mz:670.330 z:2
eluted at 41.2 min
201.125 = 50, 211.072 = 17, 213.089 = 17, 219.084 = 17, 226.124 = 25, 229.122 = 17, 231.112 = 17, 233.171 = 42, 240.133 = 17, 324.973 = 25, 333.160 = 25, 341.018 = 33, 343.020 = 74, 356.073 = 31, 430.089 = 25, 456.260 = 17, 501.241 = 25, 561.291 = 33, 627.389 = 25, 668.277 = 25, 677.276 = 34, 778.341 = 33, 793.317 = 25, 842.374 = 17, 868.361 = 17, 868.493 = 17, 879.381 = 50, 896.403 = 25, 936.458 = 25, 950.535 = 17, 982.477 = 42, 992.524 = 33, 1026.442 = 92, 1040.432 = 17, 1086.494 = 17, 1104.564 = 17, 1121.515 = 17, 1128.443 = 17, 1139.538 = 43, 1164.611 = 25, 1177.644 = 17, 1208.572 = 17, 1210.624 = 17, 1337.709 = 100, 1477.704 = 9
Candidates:
1) TVLFTTDGNTDR: 0.90
Explained intensity: 25%
Cleavages seen: 5 of 11
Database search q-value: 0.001
Source protein: Galactosidase, beta 1-like (glb1l, A0A8K9XPJ7)
Protein positions: 211-222
Taxon: Oncorhynchus mykiss
Observed mass: 1338.645 Da
Order taken from the database: T1-V2, D7-R12
Explained peaks:
201.125  b2
677.276  y6
778.341  y7
879.381  y8
1026.442  y9
1121.515  y10-H2O
1139.538  y10

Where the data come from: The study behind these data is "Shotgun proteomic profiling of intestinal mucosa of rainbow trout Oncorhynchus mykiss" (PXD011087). The analysed material came from Oncorhynchus mykiss. Conditions of this sample: material: posterior intestinal mucosa; treatment: Yersinia ruckeri biotype 2 (A7959-11) bath exposure; time: 3 days post exposure; extract: FASP tryptic digest. Digestion was done with trypsin. Data acquired on TripleTOF 5600.